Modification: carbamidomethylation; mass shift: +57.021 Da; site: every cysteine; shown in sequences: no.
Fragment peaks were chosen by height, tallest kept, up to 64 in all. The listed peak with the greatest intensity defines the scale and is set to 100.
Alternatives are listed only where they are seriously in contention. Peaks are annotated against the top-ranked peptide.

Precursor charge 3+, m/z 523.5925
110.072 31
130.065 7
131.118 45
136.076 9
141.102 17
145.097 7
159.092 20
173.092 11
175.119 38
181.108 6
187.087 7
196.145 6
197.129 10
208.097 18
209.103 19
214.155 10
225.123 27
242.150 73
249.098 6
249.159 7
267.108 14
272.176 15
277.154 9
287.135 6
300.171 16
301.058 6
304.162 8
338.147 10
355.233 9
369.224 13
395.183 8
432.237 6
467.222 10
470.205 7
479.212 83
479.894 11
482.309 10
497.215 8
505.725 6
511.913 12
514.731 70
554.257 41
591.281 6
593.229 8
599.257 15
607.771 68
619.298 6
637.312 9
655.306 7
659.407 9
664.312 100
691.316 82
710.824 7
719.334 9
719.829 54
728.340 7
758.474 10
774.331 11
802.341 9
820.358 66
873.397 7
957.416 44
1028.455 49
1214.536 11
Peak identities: [(664.312, "y10 2+"), (479.212, "y7 2+"), (691.316, "y5"), (242.150, "b2"), (514.731, "y8 2+"), (607.771, "y9 2+"), (820.358, "y6"), (719.829, "y11-NH3 2+"), (1028.455, "y8"), (957.416, "y7"), (554.257, "y4"), (175.119, "y1"), (110.072, "Imm-H"), (225.123, "b2-NH3"), (159.092, "Imm-W"), (209.103, "int AH"), (300.171, "int LW"), (599.257, "y9-NH3 2+"), (272.176, "int LW-CO"), (267.108, "int HE"), (1214.536, "y9"), (214.155, "a2"), (467.222, "y3"), (338.147, "int AHE"), (719.334, "y11-H2O 2+"), (355.233, "b3"), (136.076, "Imm-Y"), (802.341, "y6-H2O"), (304.162, "y2"), (395.183, "int WAH"), (655.306, "y10-H2O 2+"), (728.340, "y11 2+"), (470.205, "y7-H2O 2+"), (249.098, "int HE-H2O"), (505.725, "y8-H2O 2+"), (287.135, "y2-NH3"), (181.108, "int AH-CO")]
Proposed sequence: LQLWAHEHSYER
Probability: 99%
Modified residues: none | Formula: C71H101N21O20 | Calculated mass: 1567.7532 Da | Precursor mass error: +1.6 ppm

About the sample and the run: Biological source: Homo sapiens. MS/MS fragmentation: HCD.